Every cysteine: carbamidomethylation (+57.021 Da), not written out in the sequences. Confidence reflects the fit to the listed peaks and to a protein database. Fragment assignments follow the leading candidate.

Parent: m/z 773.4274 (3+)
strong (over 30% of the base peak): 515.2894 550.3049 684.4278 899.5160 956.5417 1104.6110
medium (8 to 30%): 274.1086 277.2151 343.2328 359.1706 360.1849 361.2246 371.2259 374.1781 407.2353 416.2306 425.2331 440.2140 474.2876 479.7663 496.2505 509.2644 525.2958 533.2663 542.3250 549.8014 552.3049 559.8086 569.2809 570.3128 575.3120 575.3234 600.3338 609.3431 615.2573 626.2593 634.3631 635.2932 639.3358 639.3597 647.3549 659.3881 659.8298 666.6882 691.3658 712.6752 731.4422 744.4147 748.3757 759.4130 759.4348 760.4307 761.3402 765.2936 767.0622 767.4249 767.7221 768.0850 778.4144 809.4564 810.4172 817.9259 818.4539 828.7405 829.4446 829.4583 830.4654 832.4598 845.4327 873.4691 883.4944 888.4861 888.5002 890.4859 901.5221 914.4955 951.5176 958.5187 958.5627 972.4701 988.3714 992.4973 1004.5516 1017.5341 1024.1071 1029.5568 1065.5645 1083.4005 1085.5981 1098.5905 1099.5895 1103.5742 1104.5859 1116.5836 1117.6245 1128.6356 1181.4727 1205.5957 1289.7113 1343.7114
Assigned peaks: 343.2328 is a4 | 371.2259 is b4 | 425.2331 is internal-PLDV | 474.2876 is y4 | 552.3049 is y10(2+) | 575.3234 is b6 | 684.4278 is y6 | 731.4422 is a8 | 759.4348 is b8 | 767.4249 is p-H2O(3+) | 830.4654 is b9 | 899.5160 is y8 | 956.5417 is y9 | 958.5187 is b11 | 1029.5568 is b12 | 1085.5981 is y10-H2O | 1098.5905 is b13-H2O | 1099.5895 is b13-H2O isotope | 1116.5836 is b13 | 1289.7113 is y12 | 1343.7114 is y13-NH3
Best hit: ITGVFGAIAGAASVFGNTPLDVIK
Assignment confidence: firm
Close rivals: nothing close
Molecular formula: C107H172N26O31
Theoretical neutral mass: 2317.2682 Da
Backbone bonds with an ion: 12 of 23
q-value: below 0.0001
Peptide ends: one end was not made by the enzyme
Stretches of unproven order: I1-V4, F5-G6, A7-I8, G10-A11, N17-T18, P19-L20, D21-K24

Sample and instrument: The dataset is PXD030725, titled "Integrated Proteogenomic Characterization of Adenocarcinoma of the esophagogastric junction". Sample origin: Homo sapiens. Sample conditions: material: esophagogastric junction tissue. Digestion protease: trypsin. The data come from autoflex.